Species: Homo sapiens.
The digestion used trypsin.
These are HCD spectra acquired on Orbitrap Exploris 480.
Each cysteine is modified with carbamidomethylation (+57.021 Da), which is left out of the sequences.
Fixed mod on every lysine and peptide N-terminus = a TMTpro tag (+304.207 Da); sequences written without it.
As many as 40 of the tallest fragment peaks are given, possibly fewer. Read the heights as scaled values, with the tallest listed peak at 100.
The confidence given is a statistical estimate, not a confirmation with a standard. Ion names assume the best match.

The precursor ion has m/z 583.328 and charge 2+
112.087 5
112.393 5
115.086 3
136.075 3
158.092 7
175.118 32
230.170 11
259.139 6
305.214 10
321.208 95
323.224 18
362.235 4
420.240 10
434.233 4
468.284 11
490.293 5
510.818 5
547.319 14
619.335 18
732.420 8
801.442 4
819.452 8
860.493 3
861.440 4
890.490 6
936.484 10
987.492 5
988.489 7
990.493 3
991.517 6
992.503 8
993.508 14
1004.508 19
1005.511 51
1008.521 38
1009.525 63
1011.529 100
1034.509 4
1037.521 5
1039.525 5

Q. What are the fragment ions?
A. 175.118 y1 +R, 434.233 y4 +SAT, 547.319 y5 +L, 362.235 b1 +G, 490.293 b2 +Q, 619.335 b3 +E, 732.420 b4 +L, 819.452 b5 +S, 890.490 b6 +A, 158.092 y1-NH3, 259.139 y2-NH3, 801.442 b5-H2O, 112.087 imm(R-NH3), 305.214 intact tag

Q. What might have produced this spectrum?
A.
1. GQELSATR (secure, 99%)

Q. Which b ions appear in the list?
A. b1, b2, b3, b4, b5 and b6.

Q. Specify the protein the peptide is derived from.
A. Supervillin (SVIL, O95425), residues 208 to 215.

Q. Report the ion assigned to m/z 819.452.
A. The annotation at m/z 819.452 is b5, which stands for the first 5 residues (GQELS), charge 1+.

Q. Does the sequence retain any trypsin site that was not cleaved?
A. None present.